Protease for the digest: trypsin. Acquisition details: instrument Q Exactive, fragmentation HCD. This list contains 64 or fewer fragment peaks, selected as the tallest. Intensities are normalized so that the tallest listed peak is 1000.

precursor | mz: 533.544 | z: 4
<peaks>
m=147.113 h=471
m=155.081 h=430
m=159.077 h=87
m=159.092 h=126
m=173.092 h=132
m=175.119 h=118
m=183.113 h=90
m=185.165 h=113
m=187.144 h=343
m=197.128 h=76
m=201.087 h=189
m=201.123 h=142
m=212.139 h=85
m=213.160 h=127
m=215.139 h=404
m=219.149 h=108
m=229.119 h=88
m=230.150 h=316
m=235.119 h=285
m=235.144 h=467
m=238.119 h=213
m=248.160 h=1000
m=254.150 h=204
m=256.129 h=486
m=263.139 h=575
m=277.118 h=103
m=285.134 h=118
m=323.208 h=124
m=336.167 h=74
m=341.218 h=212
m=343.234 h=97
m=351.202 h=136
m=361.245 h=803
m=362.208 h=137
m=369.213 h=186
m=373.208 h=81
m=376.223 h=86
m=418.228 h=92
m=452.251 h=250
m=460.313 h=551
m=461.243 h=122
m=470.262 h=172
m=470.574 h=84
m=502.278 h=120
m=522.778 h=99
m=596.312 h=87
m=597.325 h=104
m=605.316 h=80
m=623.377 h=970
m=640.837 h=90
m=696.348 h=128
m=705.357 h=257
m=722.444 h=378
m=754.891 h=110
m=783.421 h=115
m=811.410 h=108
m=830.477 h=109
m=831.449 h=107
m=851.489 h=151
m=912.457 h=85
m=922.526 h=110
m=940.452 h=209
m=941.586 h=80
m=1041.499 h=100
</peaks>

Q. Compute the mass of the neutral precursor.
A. Evaluating 4 × (m/z − 1.00728) gives 2130.147 Da.

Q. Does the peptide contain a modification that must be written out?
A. No modification to report.

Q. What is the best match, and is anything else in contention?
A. PGTITPHTKFEAEVYVLTK, 99%

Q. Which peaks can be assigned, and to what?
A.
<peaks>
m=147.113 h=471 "y1"
m=155.081 h=430 "b2"
m=159.077 h=87 "internal-GT"
m=159.092 h=126 "?"
m=173.092 h=132 "internal-EA-CO"
m=175.119 h=118 "?"
m=183.113 h=90 "?"
m=185.165 h=113 "internal-VL-CO"
m=187.144 h=343 "internal-TI-CO"
m=197.128 h=76 "internal-TI-H2O"
m=201.087 h=189 "internal-EA"
m=201.123 h=142 "internal-EV-CO"
m=212.139 h=85 "?"
m=213.160 h=127 "internal-VL"
m=215.139 h=404 "internal-TI"
m=219.149 h=108 "?"
m=229.119 h=88 "internal-EV"
m=230.150 h=316 "y2-H2O"
m=235.119 h=285 "internal-PH"
m=235.144 h=467 "internal-VY-CO"
m=238.119 h=213 "b3-H2O"
m=248.160 h=1000 "y2"
m=254.150 h=204 "?"
m=256.129 h=486 "b3"
m=263.139 h=575 "internal-VY"
m=277.118 h=103 "internal-FE"
m=285.134 h=118 "?"
m=323.208 h=124 "?"
m=336.167 h=74 "internal-TPH"
m=341.218 h=212 "a4"
m=343.234 h=97 "y3-H2O"
m=351.202 h=136 "b4-H2O"
m=361.245 h=803 "y3"
m=362.208 h=137 "internal-VYV"
m=369.213 h=186 "b4"
m=373.208 h=81 "internal-GTIT"
m=376.223 h=86 "internal-YVL"
m=418.228 h=92 "?"
m=452.251 h=250 "b5-H2O"
m=460.313 h=551 "y4"
m=461.243 h=122 "?"
m=470.262 h=172 "b5"
m=470.574 h=84 "b13(3+)"
m=502.278 h=120 "?"
m=522.778 h=99 "?"
m=596.312 h=87 "b11-H2O(2+)"
m=597.325 h=104 "?"
m=605.316 h=80 "b11(2+)"
m=623.377 h=970 "y5"
m=640.837 h=90 "b12(2+)"
m=696.348 h=128 "b13-H2O(2+)"
m=705.357 h=257 "b13(2+)"
m=722.444 h=378 "y6"
m=754.891 h=110 "b14(2+)"
m=783.421 h=115 "?"
m=811.410 h=108 "?"
m=830.477 h=109 "?"
m=831.449 h=107 "y14(2+)"
m=851.489 h=151 "y7"
m=912.457 h=85 "?"
m=922.526 h=110 "y8"
m=940.452 h=209 "?"
m=941.586 h=80 "?"
m=1041.499 h=100 "?"
</peaks>

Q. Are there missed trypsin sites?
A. Count: 1. Location: after K9.

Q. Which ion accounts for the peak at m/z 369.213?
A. Peak m/z 369.213 -> b4: the first 4 residues (PGTI), charge 1+.

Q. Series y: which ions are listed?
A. y1, y2, y3, y4, y5, y6, y7, y8 and y14.

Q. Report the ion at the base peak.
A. The peak at m/z 248.160 belongs to y2, i.e. the last 2 residues (TK), charge 1+.